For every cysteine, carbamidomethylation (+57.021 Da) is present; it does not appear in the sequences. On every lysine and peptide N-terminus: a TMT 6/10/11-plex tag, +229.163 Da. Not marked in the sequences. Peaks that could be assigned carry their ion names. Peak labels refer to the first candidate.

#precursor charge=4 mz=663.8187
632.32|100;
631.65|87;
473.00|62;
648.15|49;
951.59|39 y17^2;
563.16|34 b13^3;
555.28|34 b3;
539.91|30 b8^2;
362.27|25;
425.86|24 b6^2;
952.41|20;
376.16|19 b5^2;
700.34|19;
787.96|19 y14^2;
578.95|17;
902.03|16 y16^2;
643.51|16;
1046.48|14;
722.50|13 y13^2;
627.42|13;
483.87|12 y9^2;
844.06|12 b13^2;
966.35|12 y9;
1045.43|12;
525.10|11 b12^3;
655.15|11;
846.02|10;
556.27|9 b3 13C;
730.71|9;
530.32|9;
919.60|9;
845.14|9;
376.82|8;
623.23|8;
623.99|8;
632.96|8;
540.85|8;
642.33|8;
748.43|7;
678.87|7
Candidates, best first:
#1 TSHPVVIDMPEHNPGQM(ox)GGTM(ox)R	fairly confident, 90%
Mods: oxidation on M17 and oxidation on M21
Calculated mass: 2651.2457 Da
Intensity explained: 34%
Source protein: CTP synthase 1 (Ctps1, P70698)
Location: 428-449
Protein's organism: Mus musculus
Order not shown by the fragments: T1-H3, P4-V5, I7-D8, P10-H12, P14-R22

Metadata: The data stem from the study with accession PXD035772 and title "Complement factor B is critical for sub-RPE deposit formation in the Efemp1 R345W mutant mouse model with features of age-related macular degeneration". The sample analysed here came from Mus musculus. Cleaved with trypsin. Mass spectrometer: Orbitrap Fusion Lumos. Fragmentation method: CID. The fragment scans are low resolution (about ±0.5 m/z).